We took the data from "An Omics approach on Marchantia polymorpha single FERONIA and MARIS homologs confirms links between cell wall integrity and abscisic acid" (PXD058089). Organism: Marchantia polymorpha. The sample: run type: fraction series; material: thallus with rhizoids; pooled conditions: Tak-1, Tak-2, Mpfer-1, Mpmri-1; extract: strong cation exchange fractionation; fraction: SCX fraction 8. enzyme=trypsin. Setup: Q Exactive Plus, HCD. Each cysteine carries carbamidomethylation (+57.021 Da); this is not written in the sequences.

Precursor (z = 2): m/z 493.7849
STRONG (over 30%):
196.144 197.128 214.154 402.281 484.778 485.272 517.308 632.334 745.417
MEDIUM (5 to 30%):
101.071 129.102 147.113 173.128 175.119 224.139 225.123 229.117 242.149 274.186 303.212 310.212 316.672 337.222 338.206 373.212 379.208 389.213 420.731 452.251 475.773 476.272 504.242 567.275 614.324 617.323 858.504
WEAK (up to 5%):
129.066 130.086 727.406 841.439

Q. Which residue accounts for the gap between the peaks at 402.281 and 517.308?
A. Measured gap 115.027 versus residue mass 115.027: a match to aspartate (D).

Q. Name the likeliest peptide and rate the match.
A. QLIDDVRK
Conf.: 0.99

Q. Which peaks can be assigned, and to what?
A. a1 at 101.071; y1-H2O at 129.102; y1-NH3 at 130.086; y1 at 147.113; a2 at 214.154; b2-H2O at 224.139; b2-NH3 at 225.123; internal ID at 229.117; b2 at 242.149; y2 at 303.212; y5^2 at 316.672; b3-H2O at 337.222; b3-NH3 at 338.206; y6^2 at 373.212; y3 at 402.281; b7^2 at 420.731; b4-H2O at 452.251; p-H2O^2 at 484.778; p-NH3^2 at 485.272; y4 at 517.308; b5-H2O at 567.275; y5-H2O at 614.324; y5 at 632.334; y6-H2O at 727.406; y6 at 745.417; y7 at 858.504

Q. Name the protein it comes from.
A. 6-phosphogluconate dehydrogenase, decarboxylating (Mp_5g10660, A0AAF6BH09), residues 327 to 334.